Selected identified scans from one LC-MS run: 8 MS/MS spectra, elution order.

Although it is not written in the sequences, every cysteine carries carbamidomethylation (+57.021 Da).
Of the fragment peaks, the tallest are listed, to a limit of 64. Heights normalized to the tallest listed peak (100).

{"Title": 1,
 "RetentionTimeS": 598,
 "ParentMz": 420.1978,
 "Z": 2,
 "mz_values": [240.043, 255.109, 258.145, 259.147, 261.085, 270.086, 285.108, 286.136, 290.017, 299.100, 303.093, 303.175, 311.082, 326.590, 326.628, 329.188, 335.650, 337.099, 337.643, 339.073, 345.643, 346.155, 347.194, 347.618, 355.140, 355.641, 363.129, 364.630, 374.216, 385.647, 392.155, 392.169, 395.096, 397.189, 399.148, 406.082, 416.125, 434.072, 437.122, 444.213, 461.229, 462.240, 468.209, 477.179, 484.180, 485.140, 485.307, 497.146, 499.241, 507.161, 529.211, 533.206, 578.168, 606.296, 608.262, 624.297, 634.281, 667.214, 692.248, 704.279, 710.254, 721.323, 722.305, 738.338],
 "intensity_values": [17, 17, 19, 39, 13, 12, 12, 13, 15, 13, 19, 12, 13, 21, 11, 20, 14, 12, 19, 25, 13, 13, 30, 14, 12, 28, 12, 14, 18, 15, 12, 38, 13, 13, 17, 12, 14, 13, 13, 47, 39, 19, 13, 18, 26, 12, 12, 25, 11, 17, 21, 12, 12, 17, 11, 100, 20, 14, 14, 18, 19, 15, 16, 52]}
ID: TNYNAEK
Confidence: 95%
Ions assigned:
ion	m/z
y2-18	258.145
y3-18	329.188
y3	347.194
internal NYN	392.155
y4-17	444.213
y4	461.229
y5-18	606.296
y5	624.297
y6-17	721.323
y6	738.338

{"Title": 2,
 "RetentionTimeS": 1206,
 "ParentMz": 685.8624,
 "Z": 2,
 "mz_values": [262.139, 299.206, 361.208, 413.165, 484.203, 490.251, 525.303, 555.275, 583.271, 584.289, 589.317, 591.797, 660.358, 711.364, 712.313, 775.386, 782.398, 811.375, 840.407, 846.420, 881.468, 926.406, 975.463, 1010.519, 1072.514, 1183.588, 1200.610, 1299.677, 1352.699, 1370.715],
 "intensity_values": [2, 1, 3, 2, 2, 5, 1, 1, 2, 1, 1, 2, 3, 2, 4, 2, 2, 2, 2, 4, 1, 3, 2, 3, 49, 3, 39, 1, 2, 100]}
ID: KLDAHM[+15.9949]QGLVDK
Confidence: 90%
Ions assigned:
ion	m/z
y2	262.139
y3	361.208
b7	840.407
b9	1010.519
p	1370.715

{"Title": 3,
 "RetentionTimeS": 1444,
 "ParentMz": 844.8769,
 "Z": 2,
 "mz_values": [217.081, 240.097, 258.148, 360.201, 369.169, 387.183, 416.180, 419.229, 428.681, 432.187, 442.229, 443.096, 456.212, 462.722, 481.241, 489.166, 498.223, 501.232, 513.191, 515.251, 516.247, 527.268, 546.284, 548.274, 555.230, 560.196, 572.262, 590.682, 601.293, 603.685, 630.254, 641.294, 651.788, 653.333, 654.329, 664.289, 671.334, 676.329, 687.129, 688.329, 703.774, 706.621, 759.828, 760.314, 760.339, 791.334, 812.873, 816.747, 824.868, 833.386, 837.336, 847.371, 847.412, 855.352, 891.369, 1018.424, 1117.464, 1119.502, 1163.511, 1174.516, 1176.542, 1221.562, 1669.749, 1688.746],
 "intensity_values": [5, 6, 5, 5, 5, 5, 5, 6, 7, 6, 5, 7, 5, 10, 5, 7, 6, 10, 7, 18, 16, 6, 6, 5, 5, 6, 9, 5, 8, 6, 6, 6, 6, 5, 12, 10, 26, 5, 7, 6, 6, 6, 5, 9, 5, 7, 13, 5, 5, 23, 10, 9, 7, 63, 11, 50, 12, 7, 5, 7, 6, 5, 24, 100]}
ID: VASEQGVYPADM[+15.9949]DYK
Confidence: 99%
Ions assigned:
ion	m/z
b3	258.148
b4	387.183
internal ASEQ	416.180
b5-17	498.223
b5	515.251
b6	572.262
y11^2	651.788
b7-18	653.333
b7	671.334
y13^2	759.828
y7-18	837.336
y7	855.352
y8	1018.424
y10	1174.516
p	1688.746

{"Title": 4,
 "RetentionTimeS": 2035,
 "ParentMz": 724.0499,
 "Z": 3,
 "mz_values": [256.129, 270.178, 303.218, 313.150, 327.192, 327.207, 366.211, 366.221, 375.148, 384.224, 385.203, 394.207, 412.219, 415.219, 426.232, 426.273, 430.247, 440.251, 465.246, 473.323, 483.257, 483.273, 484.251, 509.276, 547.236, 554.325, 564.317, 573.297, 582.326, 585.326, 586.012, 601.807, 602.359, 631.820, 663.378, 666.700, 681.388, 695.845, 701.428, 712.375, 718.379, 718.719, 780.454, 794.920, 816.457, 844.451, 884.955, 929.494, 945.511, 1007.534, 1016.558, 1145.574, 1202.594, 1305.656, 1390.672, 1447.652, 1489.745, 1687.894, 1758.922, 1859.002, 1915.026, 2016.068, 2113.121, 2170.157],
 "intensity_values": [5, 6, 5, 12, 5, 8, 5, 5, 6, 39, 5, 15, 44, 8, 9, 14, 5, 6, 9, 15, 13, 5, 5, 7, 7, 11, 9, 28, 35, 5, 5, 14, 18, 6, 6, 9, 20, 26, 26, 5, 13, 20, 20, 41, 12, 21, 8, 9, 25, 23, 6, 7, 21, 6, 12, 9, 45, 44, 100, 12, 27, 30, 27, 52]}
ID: GPTGVAVVVSTGEAEDVEAVKR
Confidence: 99%
Ions assigned:
ion	m/z
b3	256.129
y2	303.218
b4	313.150
a5	384.224
b5-18	394.207
b5	412.219
internal PTGVA	426.232
b6-18	465.246
y4	473.323
b6	483.257
b7-18	564.317
y10^2	573.297
b7	582.326
y5-17	585.326
y11^2	601.807
y5	602.359
b8-18	663.378
b8	681.388
y13^2	695.845
y6	701.428
p-17^3	718.379
p-17^3 13C	718.719
b9	780.454
y15^2	794.920
y7	816.457
y16^2	844.451
y18^2	929.494
y8	945.511
b12-18	1007.534
y10	1145.574
y11	1202.594
y13	1390.672
y14	1489.745
y16	1687.894
y17	1758.922
y19	1915.026
y20	2016.068
y21	2113.121

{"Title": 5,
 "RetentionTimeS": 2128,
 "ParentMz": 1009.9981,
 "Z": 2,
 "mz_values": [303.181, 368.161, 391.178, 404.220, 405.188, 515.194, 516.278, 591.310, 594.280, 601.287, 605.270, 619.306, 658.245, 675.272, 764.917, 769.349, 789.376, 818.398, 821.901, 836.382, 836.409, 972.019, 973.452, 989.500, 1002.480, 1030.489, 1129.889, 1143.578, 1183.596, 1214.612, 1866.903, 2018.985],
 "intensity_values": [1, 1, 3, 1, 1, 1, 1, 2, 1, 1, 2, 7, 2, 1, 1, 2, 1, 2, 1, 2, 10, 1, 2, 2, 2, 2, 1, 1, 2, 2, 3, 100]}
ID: YNVNGGSIAIGHPFGMTGAR
Confidence: 90%
Ions assigned:
ion	m/z
y3	303.181
y4	404.220
b6	605.270
b7-17	675.272
y8-18	818.398
y17^2	821.901
y8	836.409
y9	973.452
b10	989.500
y10	1030.489
y11	1143.578
b12	1183.596
y12	1214.612
p	2018.985

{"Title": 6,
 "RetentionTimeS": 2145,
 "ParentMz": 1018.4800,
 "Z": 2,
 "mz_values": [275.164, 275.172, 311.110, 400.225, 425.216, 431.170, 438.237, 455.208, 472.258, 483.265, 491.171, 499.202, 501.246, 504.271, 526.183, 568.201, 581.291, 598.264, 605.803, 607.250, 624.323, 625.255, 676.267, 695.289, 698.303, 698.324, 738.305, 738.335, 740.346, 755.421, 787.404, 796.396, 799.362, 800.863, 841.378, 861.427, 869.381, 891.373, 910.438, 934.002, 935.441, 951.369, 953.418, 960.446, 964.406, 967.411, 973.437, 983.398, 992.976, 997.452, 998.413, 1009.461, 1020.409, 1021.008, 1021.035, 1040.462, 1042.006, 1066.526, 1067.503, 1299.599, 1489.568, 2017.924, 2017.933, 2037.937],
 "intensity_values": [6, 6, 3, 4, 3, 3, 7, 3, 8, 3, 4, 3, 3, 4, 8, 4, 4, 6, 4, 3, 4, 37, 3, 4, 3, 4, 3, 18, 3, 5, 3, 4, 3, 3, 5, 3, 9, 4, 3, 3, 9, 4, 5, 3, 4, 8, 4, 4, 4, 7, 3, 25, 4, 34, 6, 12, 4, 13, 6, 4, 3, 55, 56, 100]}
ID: ESDGHVIMTGPITMEYAGK
Confidence: 99%
Ions assigned:
ion	m/z
y3	275.172
y4	438.237
b5	526.183
b6-18	607.250
b6	625.255
y6	698.324
b7	738.335
y7	799.362
b8	869.381
y17^2	910.438
p-18^2	1009.461
y10	1066.526

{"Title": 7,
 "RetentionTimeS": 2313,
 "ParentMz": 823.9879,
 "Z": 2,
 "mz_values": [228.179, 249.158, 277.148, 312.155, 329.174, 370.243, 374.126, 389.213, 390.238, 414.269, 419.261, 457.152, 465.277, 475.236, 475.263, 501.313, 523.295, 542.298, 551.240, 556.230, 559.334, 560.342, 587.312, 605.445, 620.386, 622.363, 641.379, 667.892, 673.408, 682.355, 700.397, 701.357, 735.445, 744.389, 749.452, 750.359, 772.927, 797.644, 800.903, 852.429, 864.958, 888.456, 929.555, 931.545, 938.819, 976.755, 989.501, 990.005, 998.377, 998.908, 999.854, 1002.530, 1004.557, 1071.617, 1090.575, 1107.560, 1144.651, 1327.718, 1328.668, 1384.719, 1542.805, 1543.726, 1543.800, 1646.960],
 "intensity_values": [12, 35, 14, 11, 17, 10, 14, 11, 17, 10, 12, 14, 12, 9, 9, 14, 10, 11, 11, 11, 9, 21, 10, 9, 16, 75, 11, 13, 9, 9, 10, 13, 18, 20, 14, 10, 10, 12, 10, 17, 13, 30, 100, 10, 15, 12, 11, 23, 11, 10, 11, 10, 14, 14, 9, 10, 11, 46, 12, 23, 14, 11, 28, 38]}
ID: LYILGSAPPLPHQLK
Confidence: 90%
Ions assigned:
ion	m/z
a2	249.158
y3-18	370.243
b3	390.238
y8^2	465.277
b5	560.342
y5	622.363
b7-18	700.397
y6	735.445
y8	929.555
y11	1144.651
p	1646.960

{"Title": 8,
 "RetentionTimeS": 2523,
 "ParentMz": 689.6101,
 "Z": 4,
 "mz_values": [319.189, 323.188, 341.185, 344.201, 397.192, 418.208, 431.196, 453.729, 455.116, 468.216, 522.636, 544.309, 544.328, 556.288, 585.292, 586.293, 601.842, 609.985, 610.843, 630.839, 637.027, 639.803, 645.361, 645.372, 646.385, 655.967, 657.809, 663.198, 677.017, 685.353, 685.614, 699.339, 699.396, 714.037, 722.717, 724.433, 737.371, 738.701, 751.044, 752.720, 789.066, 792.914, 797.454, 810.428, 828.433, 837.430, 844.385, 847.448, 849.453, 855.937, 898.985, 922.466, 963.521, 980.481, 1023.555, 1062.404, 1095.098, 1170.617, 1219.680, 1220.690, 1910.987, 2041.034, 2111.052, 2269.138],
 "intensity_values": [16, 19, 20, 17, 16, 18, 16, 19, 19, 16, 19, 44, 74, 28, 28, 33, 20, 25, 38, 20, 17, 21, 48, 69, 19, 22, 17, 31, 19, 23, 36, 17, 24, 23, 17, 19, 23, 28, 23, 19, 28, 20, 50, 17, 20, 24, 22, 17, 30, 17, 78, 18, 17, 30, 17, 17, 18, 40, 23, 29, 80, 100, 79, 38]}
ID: IRAEDLVDGLSIREEVDEATGIAQR
Confidence: 90%
Ions assigned:
ion	m/z
y6^2	323.188
b6-17^2	341.185
y5	544.328
b5	585.292
y11-17^2	586.293
y6	645.372
p-17^4	685.353
y13^2	737.371
b7	797.454
y8-17	828.433
y15^2	837.430
b17	1910.987
y19-17	2041.034
b19	2111.052
b21	2269.138

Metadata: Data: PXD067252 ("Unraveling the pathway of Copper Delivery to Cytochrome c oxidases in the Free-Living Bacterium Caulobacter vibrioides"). Biological source: Caulobacter vibrioides NA1000. Sample details: strain: NA1000; material: whole cells. Digestion protease: trypsin. MS instrument: timsTOF Pro.